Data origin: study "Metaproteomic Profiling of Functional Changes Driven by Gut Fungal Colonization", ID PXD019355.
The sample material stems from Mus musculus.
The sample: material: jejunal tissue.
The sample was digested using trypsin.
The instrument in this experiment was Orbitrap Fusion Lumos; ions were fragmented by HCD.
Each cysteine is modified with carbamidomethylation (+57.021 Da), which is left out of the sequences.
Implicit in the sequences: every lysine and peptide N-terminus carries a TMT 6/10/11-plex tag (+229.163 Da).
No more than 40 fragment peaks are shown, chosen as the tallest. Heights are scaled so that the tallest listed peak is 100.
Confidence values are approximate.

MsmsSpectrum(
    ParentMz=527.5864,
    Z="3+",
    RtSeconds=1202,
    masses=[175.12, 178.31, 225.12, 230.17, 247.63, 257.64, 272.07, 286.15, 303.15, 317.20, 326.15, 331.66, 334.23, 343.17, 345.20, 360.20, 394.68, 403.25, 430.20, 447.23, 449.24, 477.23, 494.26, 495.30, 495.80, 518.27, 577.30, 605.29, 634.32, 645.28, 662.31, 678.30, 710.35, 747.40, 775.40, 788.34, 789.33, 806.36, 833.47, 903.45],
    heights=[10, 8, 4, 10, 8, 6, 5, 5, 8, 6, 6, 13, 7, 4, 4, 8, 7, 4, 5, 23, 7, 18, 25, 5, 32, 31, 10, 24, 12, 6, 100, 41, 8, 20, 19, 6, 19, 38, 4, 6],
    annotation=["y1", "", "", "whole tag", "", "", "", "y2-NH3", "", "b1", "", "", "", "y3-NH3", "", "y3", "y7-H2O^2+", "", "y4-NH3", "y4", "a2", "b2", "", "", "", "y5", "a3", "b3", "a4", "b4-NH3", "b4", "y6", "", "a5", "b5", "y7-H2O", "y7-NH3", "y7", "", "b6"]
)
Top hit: SCQGIQCASGQR
Est. probability: 99%
Alternatives: none found
Modifications: only the fixed ones
Elemental formula: C58[13C]4H106N21[15N]O22S2
Precursor error: -1.5 ppm
Matched intensity: 75%
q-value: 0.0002
From protein: Mucin-2 (Fcgbp, E9Q9C6)
Species: Mus musculus
Measured neutral mass: 1579.737 Da
Cleavage: one end was not made by the enzyme
Residues whose order the peaks leave open: G10-Q11